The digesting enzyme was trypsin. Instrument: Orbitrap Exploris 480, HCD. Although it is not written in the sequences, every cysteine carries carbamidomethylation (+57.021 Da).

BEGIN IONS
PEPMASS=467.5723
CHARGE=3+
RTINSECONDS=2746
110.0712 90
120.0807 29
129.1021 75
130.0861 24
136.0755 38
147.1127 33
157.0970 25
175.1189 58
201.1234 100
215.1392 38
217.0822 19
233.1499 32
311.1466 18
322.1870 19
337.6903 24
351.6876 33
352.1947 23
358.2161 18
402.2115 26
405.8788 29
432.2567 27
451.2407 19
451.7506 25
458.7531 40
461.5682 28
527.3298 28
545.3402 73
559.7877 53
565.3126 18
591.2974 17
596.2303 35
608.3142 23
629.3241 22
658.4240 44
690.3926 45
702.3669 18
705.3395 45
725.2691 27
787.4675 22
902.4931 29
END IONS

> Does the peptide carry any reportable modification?
None.

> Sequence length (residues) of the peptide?
12 residues in total.

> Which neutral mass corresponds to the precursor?
The expression (m/z − 1.00728) × 3 evaluates to 1399.695 Da.

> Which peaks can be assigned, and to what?
147.1127 is y1 +K, 432.2567 is y3 +RE, 545.3402 is y4 +L, 658.4240 is y5 +L, 787.4675 is y6 +E, 902.4931 is y7 +D, 451.7506 is y7 2+, 559.7877 is y9 2+ +SE, 608.3142 is y10 2+ +P, 405.8788 is y10 3+, 129.1021 is y1-H2O, 130.0861 is y1-NH3, 527.3298 is y4-H2O, 596.2303 is b6-H2O, 725.2691 is b7-H2O, 461.5682 is parent-H2O 3+

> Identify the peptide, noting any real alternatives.
QGPSEDELLREK [very high]